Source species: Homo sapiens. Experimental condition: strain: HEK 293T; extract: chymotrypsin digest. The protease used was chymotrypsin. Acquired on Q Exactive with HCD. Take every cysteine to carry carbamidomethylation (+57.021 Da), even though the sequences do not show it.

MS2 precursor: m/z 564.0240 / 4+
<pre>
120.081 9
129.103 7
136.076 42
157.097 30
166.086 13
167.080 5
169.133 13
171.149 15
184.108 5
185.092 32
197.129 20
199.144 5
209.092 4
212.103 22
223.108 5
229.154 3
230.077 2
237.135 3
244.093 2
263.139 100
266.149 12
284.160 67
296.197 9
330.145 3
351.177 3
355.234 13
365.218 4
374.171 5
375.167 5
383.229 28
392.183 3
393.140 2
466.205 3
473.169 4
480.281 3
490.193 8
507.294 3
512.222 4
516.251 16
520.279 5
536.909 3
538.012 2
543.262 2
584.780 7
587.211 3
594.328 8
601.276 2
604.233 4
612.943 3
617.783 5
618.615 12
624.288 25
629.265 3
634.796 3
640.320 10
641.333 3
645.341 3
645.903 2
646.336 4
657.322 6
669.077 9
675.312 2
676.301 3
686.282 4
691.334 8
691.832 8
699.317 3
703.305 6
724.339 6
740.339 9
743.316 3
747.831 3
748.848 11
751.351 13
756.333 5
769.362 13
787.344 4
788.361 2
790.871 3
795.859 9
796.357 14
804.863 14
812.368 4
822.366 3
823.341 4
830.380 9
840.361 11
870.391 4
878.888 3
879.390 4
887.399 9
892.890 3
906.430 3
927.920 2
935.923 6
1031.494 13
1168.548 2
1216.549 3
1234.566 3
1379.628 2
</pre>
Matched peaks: y1 (166.086) | y2 (263.139) | y3 (392.183) | y4 (520.279) | y8 (1031.494) | y8^2 (516.251) | y9 (1168.548) | y9^2 (584.780) | y11^2 (691.334) | y12^2 (748.848) | y13^2 (830.380) | y14^2 (887.399) | y15^2 (935.923) | y15^3 (624.288) | b2 (185.092) | b3 (284.160) | b4 (383.229) | b5 (480.281) | b6 (594.328) | y3-18 (374.171) | y12-17^2 (740.339) | y14-17^2 (878.888) | b2-18 (167.080) | b3-18 (266.149) | b4-18 (365.218) | a2 (157.097) | a4 (355.234) | internal-PV-28 (169.133) | internal-VV-28 (171.149) | internal-PN-28 (184.108) | internal-PV (197.129) | internal-VV (199.144) | internal-PN (212.103) | internal-DN (230.077) | internal-VH (237.135) | internal-PVV (296.197) | internal-NVH (351.177) | internal-PNY (375.167) | internal-NYD (393.140) | internal-DNVH (466.205) | internal-PNYD (490.193) | internal-PVVPN (507.294) | internal-HPNY (512.222) | internal-PNYDN (604.233) | internal-PNYHK (640.320) | internal-PNYDNV (703.305) | internal-PNYHKE (769.362) | immonium F (120.081) | immonium Y (136.076) | y11^2 iso1 (691.832) | y14-17^2 iso1 (879.390)
Proposed peptide: SPVVPNYDNVHPNYHKEPF, 0.99
Chemical formula: C104H145N27O30
Error: +0.8 ppm
Explained intensity: 75%
Bond coverage: 13 of 18
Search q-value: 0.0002
Source protein: Eukaryotic translation initiation factor 3 subunit L (EIF3L, Q9Y262)